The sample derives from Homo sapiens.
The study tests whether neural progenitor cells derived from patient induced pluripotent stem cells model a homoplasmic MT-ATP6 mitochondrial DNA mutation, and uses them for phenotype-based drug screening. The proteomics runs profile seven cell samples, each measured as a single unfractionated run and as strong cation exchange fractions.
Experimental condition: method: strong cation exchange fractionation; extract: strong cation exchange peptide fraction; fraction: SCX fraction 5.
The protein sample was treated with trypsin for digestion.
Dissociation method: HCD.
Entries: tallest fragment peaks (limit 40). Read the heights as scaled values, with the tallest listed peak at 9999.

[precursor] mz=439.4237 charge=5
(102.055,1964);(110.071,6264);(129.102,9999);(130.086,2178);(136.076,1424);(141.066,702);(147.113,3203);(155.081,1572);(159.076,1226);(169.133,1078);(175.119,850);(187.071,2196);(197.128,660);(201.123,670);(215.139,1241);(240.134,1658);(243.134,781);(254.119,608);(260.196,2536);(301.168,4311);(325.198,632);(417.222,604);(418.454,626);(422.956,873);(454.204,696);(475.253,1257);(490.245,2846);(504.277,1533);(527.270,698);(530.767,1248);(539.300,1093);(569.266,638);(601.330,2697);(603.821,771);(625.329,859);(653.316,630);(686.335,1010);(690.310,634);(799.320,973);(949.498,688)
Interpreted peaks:
y1 +K 147.113
y6 504.277
y7 +P 601.330
y7^2+ 301.168
y11^2+ 527.270
y13^2+ +PV 625.329
y13^3+ 417.222
y1-18 129.102
y1-17 130.086
y2-17 201.123
b4-17 454.204
b7-17 799.320
imm. E 102.055
imm. H 110.071
Matches:
* QADRESEKPVDSLHPGAGTAK: probable, 90%
Monoisotopic mass: 2192.0822 Da | Precursor mass error: -0.0 ppm | Protein: Spermatogenesis-associated protein 33 (SPATA33, Q96N06) | Neutral mass: 2192.082 Da